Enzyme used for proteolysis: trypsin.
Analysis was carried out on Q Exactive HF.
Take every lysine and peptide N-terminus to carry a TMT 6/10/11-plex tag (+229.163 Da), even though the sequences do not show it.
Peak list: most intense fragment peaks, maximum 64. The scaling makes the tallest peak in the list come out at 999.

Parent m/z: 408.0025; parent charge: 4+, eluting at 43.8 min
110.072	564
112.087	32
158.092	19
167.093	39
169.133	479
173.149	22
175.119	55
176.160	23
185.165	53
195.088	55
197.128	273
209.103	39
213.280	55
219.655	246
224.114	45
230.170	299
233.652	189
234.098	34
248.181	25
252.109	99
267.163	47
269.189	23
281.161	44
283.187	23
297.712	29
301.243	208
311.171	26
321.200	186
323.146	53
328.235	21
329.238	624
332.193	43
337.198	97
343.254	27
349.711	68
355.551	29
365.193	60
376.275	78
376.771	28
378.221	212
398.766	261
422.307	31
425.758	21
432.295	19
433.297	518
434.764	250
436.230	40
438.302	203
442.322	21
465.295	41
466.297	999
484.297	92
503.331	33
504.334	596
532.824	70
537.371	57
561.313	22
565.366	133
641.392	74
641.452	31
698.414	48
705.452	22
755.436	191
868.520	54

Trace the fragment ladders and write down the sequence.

For the precursor at m/z 408.0025 in charge state 4+, the neutral mass is 1627.981 Da.

With water plus a proton (19.018) as the starting point, the y ladder from the C-terminus reads:
y1 376.275: +357.257 = K(+229.16)
y2 433.297: +57.022 = G
y3 504.334: +71.037 = A
y4 641.392: +137.058 = H
y5 698.414: +57.022 = G
y6 755.436: +57.022 = G
y7 868.520: +113.084 = L/I
Spacing between the final y ion and MH+: 760.47 = residues not identified by this step

Starting from a proton (1.007), the b series reads from the N-terminus:
b1 329.238: +328.231 = V with the terminal +229.16
b2 466.297: +137.059 = H
b3 565.366: +99.069 = V

Across the two ladders, b 565.366 to the complement of y 868.520: 196.11 = tentatively P + V, order unknown

Sequence with mass gaps: VHV[196.11]LGGHAGK. I and L are not distinguished.

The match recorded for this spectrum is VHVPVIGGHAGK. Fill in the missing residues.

- PV: calculated 196.121, observed 196.11
Total: 1627.993 Da calculated, 1627.981 Da from the precursor.

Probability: 99%
Ion assignments: 110.072 [immonium H], 167.093 [internal GH-CO], 169.133 [internal VP-CO], 195.088 [internal GH], 197.128 [internal VP], 209.103 [internal HA], 230.170 [tag ion], 233.652 [b2++], 252.109 [internal GGH], 283.187 [b3++], 301.243 [a1+], 321.200 [y4++], 323.146 [internal GGHA], 329.238 [b1+], 349.711 [y5++], 355.551 [y9+++], 365.193 [internal IGGH], 376.275 [y1+], 378.221 [y6++], 433.297 [y2+], 434.764 [y7++], 438.302 [a2+], 466.297 [b2+], 484.297 [y8++], 504.334 [y3+], 532.824 [y9++], 537.371 [a3+], 561.313 [internal PVIGGH], 565.366 [b3+], 641.392 [y4+], 698.414 [y5+], 755.436 [y6+], 868.520 [y7+]